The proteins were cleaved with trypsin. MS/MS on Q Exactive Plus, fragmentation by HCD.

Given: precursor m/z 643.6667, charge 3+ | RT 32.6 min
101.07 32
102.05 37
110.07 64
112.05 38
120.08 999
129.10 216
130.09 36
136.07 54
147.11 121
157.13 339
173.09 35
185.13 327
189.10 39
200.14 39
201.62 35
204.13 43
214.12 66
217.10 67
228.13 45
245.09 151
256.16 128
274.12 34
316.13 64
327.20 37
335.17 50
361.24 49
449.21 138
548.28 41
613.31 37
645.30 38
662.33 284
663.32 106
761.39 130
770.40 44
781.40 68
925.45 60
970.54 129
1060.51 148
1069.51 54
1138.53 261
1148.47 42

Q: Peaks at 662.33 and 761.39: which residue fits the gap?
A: The distance between the peaks is 99.06, which fits the residue mass of valine (V), 99.07.

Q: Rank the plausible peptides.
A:
1) ALAASELNVGNQVNVNMGK (99%)

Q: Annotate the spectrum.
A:
157.13	a_2
185.13	b_2
662.33	y_6
129.10	y_1-H2O
1060.51	y_10
449.21	y_4
761.39	y_7
256.16	b_3
147.11	y_1
214.12	internal-NV
335.17	y_3
228.13	internal-LN
770.40	b_8
204.13	y_2
548.28	y_5
200.14	internal-LN-CO
645.30	y_6-NH3
102.05	imm. E
327.20	b_4
130.09	y_1-NH3
101.07	imm. Q